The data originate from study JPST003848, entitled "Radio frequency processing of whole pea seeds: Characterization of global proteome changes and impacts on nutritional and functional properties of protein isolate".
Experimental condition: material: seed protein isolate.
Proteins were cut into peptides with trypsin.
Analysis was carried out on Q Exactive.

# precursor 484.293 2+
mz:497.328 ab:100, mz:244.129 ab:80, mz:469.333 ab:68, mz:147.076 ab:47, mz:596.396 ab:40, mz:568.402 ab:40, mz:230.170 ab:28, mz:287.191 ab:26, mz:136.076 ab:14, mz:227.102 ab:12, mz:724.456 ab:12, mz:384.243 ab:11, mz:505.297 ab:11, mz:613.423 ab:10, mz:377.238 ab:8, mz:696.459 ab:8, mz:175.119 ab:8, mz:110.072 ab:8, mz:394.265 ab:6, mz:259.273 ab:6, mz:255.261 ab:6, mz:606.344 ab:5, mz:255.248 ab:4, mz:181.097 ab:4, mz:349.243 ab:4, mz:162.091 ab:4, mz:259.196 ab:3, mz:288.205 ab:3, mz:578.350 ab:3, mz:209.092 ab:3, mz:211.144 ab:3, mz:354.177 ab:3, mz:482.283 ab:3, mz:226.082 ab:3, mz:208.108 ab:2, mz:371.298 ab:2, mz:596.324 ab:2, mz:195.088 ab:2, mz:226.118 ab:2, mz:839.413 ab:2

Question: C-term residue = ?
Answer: Q, that is, glutamine.

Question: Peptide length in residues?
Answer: Peptide length = 7 residues.

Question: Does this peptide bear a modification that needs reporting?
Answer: Yes, namely a TMT 6/10/11-plex tag on the N-terminus.

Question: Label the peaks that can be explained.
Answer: y1 = 147.076 | int. PL = 211.144 | y2-H2O = 226.118 | y2-NH3 = 227.102 | whole tag = 230.170 | y2 = 244.129 | a1 = 259.196 | b1 = 287.191 | y3-H2O = 354.177 | b2 = 384.243 | a3 = 469.333 | b3 = 497.328 | a4 = 568.402 | b4 = 596.396 | a5 = 696.459 | b5 = 724.456

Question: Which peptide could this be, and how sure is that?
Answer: [TMT6plex]-GPLVQPQ
Estimated confidence: 99%
Alternatives: none close